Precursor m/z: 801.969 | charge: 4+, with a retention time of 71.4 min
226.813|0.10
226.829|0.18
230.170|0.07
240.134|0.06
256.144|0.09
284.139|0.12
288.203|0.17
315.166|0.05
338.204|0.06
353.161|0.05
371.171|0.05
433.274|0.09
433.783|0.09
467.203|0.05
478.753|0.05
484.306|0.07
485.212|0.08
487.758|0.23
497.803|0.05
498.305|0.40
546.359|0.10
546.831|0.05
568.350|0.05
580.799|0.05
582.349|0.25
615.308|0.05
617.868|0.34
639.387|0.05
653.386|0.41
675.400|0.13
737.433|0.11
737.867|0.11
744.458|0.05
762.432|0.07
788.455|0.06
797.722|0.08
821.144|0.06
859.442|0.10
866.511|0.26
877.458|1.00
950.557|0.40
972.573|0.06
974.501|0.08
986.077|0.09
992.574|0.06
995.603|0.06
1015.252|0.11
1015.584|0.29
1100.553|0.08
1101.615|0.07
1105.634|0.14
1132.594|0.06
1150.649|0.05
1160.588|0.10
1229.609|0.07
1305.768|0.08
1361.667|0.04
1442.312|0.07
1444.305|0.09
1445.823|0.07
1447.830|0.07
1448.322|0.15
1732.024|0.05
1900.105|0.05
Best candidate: [TMTpro]-K[TMTpro]EEPAAAPAPTK[TMTpro]EEVLLTEIR
Conf.: very strong
Mods: a TMTpro tag on the N-terminus, a TMTpro tag on K1 and a TMTpro tag on K12; Chemical formula: C125[13C]21H245N29[15N]6O43; Calculated mass: 3203.8587 Da; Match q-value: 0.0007; Measured neutral mass: 3203.847 Da; Residues the ladder does not order: K1-E2, P8-A9, P10-K12, E14-V15, L16-E19, I20-R21
Peaks accounted for: int PAA 240.134 | y2 288.203 | b2++ 433.783 | b3++ 498.305 | b4++ 546.831 | b5++ 582.349 | b6++ 617.868 | b7++ 653.386 | b9++ 737.433 | y6 744.458 | p-NH3++++ 797.722 | b15+++ 821.144 | y12++ 866.511 | y14++ 950.557 | y8 972.573 | y15++ 986.077 | b3 995.603 | y9 1101.615 | y18++ 1105.634 | b7 1305.768 | y12 1732.024 | y14 1900.105

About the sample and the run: Digestion protease: trypsin. Acquisition instrument: Orbitrap Fusion Lumos.